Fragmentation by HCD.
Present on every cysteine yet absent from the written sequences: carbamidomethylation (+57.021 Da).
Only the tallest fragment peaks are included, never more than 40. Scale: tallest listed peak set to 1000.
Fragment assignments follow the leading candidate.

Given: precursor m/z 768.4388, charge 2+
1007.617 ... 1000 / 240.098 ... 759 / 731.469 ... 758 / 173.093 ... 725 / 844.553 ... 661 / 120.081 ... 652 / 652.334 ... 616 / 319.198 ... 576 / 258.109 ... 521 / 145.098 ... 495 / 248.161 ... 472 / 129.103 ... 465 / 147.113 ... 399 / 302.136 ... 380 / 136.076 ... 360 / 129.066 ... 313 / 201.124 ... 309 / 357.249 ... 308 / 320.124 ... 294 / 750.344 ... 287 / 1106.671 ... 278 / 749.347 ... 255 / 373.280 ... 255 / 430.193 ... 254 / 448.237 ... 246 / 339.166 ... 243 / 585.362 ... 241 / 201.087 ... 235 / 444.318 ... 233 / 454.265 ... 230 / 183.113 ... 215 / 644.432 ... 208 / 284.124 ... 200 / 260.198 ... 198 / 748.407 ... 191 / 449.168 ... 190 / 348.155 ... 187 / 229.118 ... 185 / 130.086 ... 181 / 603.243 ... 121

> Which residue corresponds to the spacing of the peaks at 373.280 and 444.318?
With a residue mass of 71.037, alanine (A) matches the gap of 71.038.

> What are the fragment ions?
129.103: y1-H2O; 130.086: y1-NH3; 136.076: Imm-Y; 145.098: a2; 147.113: y1; 173.093: b2; 183.113: IS-H2O internal; 201.087: AE internal; 201.124: IS internal; 240.098: EQ-H2O internal; 258.109: EQ internal; 260.198: y2; 284.124: b3-H2O; 302.136: b3; 373.280: y3; 430.193: b4; 444.318: y4; 644.432: y6; 731.469: y7; 844.553: y8; 1007.617: y9

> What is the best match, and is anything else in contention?
TAEQVYISSLALLK
Certainty: confident
Next best: none